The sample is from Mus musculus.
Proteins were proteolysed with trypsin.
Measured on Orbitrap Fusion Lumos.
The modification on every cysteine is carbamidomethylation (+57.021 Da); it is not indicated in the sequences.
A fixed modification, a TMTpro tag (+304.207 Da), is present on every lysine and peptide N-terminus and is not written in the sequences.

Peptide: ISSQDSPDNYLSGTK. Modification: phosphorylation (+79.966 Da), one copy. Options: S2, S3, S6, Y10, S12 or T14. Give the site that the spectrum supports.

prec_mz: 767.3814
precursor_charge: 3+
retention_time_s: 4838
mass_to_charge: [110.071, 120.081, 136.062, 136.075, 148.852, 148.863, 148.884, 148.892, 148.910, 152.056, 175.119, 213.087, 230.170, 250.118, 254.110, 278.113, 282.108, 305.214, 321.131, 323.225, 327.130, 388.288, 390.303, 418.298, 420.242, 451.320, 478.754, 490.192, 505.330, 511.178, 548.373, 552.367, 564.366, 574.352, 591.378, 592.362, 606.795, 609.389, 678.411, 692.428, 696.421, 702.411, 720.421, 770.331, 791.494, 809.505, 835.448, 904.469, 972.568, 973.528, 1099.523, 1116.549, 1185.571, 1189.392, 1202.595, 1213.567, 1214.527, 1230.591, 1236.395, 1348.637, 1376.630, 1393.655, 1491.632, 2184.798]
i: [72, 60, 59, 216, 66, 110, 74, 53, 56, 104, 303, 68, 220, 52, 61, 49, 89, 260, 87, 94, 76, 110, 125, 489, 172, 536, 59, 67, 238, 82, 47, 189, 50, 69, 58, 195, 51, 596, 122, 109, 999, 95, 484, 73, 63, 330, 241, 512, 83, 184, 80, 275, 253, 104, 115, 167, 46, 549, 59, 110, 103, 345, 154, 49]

Supporting ion data: b4 at 720.421 and b5 at 835.448. Fit: S6, not S3. A modification at S6 accounts for b2 at 505.330, b4 at 720.421 and b5 at 835.448, whereas one at S2 does not. A modification at S6 accounts for y6 at 972.568 and b8 at 1214.527, whereas one at Y10 does not. Position of the modification: S6. Written out: ISSQDS[+79.9663]PDNYLSGTK.

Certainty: 99%
Ions assigned: {"immonium Y": 136.075, "internal PD": 213.087, "internal NY-CO": 250.118, "internal NY": 278.113, "intact tag": 305.214, "internal PDN": 327.130, "a1": 390.303, "b1": 418.298, "y1": 451.320, "internal PDNY": 490.192, "b2": 505.330, "y2": 552.367, "a3": 564.366, "b3-H2O": 574.352, "y3-H2O": 591.378, "b3": 592.362, "y3": 609.389, "y4-H2O": 678.411, "a4": 692.428, "y4": 696.421, "b4-H2O": 702.411, "b4": 720.421, "y5-H2O": 791.494, "y5": 809.505, "b5": 835.448, "b6-H3PO4": 904.469, "y6": 972.568, "b8-H3PO4": 1116.549, "b8": 1214.527, "b9-H3PO4": 1230.591, "b10-H3PO4": 1393.655, "b10": 1491.632}